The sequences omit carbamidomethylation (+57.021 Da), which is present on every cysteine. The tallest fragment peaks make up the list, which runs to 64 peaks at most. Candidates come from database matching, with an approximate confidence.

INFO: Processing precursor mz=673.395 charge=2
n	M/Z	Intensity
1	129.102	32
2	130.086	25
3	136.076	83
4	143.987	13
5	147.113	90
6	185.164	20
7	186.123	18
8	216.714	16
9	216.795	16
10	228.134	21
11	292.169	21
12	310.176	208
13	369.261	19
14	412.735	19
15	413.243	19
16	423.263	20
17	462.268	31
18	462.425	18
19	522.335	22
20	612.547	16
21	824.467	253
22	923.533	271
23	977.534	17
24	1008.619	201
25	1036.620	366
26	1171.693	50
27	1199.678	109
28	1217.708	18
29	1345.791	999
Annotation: 147.113 [y1] | 310.176 [y2] | 423.263 [y3] | 522.335 [y4] | 977.534 [y9] | 369.261 [b3] | 824.467 [b8] | 412.735 [b8^2+] | 923.533 [b9] | 462.268 [b9^2+] | 1036.620 [b10] | 1199.678 [b11] | 129.102 [y1-H2O] | 130.086 [y1-NH3] | 292.169 [y2-H2O] | 185.164 [a2] | 1008.619 [a10] | 1171.693 [a11] | 1345.791 [precursor] | 413.243 [internal-AEVI] | 136.076 [immonium Y]
Rank 1: LVRPGTAEVIYK - 90%
Elemental formula: C62H104N16O17 | Calculated monoisotopic mass: 1344.7765 Da | Share of listed intensity explained: 95% | Backbone bonds with an ion: 5 of 11 | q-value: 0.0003

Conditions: Species in the dataset: Spodoptera frugiperda and Trichoplusia ni. Conditions of this sample: strain: High Five; material: cells; extract: tryptic peptides, high pH reversed-phase prefractionated; method: MaxQuant Andromeda peak list, HCD FTMS. The peptides result from digestion with trypsin. Processing: isotope clusters collapsed and converted to charge 1; other peaks left as measured.